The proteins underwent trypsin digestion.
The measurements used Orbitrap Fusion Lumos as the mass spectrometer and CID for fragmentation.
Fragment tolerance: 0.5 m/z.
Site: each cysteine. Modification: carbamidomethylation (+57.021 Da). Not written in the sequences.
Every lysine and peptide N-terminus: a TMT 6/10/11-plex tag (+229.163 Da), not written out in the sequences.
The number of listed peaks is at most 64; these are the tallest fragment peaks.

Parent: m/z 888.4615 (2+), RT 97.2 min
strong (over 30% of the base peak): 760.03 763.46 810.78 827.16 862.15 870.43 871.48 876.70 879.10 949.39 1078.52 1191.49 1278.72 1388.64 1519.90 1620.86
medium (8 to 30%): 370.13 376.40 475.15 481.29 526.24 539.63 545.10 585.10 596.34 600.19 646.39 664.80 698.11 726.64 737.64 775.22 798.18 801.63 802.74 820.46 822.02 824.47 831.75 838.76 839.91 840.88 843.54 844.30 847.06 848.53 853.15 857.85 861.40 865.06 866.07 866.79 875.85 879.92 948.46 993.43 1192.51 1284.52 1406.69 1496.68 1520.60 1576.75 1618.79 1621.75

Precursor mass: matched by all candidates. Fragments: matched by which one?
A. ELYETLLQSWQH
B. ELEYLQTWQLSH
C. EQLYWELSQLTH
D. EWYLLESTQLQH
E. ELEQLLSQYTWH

C. Series b and y, matched ions: 3 for A, 1 for B, 13 for C, 2 for D and 1 for E.

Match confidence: 99%
Peak annotations:
* 1620.86 = b11+
* 1078.52 = b6+
* 1519.90 = b10+
* 763.46 = b4+
* 1191.49 = b7+
* 1278.72 = b8+
* 879.10 = parent-H2O++
* 949.39 = b5+
* 1388.64 = b9-H2O+
* 827.16 = y7+
* 600.19 = b3+
* 1621.75 = b11+ M+1
* 585.10 = y5+
* 1192.51 = b7+ M+1
* 1406.69 = b9+
* 370.13 = y3+
* 481.29 = y4-NH3+